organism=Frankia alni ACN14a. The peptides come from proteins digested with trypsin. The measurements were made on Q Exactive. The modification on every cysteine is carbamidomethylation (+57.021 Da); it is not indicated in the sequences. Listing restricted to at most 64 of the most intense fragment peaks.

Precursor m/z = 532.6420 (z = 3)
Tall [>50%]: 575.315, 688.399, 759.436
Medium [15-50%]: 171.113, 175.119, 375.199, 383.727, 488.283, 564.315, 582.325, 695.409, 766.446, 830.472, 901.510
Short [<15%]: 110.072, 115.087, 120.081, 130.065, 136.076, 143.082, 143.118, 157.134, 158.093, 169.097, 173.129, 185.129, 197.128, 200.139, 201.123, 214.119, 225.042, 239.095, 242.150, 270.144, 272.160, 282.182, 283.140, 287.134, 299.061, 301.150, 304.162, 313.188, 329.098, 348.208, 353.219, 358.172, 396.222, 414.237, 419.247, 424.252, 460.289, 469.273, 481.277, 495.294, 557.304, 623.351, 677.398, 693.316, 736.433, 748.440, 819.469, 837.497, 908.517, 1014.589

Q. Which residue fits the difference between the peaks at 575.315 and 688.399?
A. The residue matching the gap of 113.084 is leucine or isoleucine (L/I), residue mass 113.084.

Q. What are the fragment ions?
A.
175.119 y1 +R
304.162 y2 +E
375.199 y3 +A
488.283 y4 +L
575.315 y5 +S
688.399 y6 +L
759.436 y7 +A
830.472 y8 +A
901.510 y9 +A
1014.589 y10 +I
171.113 b2 +LG
242.150 b3 +A
313.188 b4 +A
414.237 b5 +T
582.325 b7 +PA
695.409 b8 +I
766.446 b9 +A
908.517 b11 +AA
158.093 y1-NH3
287.134 y2-NH3
358.172 y3-NH3
557.304 y5-H2O
396.222 b5-H2O
564.315 b7-H2O
677.398 b8-H2O
748.440 b9-H2O
819.469 b10-H2O
143.118 a2
115.087 int(AA-CO)
143.082 int(AA)
157.134 int(AI-CO)
169.097 int(PA)
173.129 int(LS-CO)
185.129 int(AI)
201.123 int(LS)
214.119 int(AAA)
270.144 int(ATP)
272.160 int(ALS)
282.182 int(PAI)
301.150 int(GAAT)
353.219 int(PAIA)
424.252 int(PAIAA)
495.294 int(PAIAAA)

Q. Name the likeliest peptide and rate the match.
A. LGAATPAIAAALSLAER (99%)

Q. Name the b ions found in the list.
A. b2, b3, b4, b5, b7, b8, b9 and b11.

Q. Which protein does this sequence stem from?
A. Uncharacterized protein (FRAAL2711, Q0RM95), residues 126 to 142.

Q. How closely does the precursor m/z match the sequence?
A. Theoretical m/z = 532.6420, thus error = -0.1 ppm.